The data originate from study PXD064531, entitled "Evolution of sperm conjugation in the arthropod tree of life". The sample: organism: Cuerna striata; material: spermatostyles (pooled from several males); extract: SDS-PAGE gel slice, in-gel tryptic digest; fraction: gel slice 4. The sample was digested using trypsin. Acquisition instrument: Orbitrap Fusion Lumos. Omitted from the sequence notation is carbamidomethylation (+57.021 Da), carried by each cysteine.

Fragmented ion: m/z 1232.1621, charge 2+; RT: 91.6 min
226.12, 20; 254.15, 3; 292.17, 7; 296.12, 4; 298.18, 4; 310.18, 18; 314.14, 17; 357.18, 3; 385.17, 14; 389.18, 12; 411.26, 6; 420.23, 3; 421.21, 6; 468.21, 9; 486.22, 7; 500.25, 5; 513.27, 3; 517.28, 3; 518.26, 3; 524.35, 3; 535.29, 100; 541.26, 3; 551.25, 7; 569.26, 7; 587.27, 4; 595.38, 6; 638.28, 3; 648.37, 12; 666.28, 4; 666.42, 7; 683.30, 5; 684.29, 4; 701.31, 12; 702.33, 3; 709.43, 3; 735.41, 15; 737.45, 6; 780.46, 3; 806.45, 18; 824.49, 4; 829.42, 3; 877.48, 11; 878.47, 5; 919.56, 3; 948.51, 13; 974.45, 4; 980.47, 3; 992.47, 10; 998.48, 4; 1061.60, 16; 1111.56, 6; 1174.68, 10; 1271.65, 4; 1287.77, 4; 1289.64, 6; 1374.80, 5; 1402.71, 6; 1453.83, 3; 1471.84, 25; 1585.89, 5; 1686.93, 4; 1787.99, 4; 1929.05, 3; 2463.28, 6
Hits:
1. YKPTDATTNPSLILAAASLPQYK 0.99
Modified residues: none
Chemical formula: C112H179N27O35
Calculated mass: 2462.3057 Da
Explained intensity: 77%
Bond coverage: 16 of 22
Neutral mass: 2462.310 Da
Residues the ladder does not order: Y1-K2, P3-A6, P20-Q21, Y22-K23
Explained peaks: 226.12 (int(PQ)); 292.17 (b2+); 296.12 (int(PTD-H2O)); 298.18 (int(PSL)); 310.18 (y2+); 314.14 (int(PTD)); 385.17 (int(PTDA)); 389.18 (int(PQY)); 411.26 (int(PSLI)); 420.23 (y3-H2O+); 421.21 (y3-NH3+); 486.22 (int(PTDAT)); 517.28 (y4-H2O+); 518.26 (y4-NH3+); 524.35 (int(PSLIL)); 535.29 (y4+); 587.27 (int(PTDATT)); 595.38 (int(PSLILA)); 648.37 (y5+); 735.41 (y6+); 806.45 (y7+); 877.48 (y8+); 948.51 (y9+); 974.45 (b9-H2O+); 992.47 (b9+); 1061.60 (y10+); 1174.68 (y11+); 1287.77 (y12+); 1289.64 (b12+); 1374.80 (y13+); 1402.71 (b13+); 1453.83 (y14-H2O+); 1471.84 (y14+); 1585.89 (y15+); 1686.93 (y16+); 1787.99 (y17+); 1929.05 (b19+)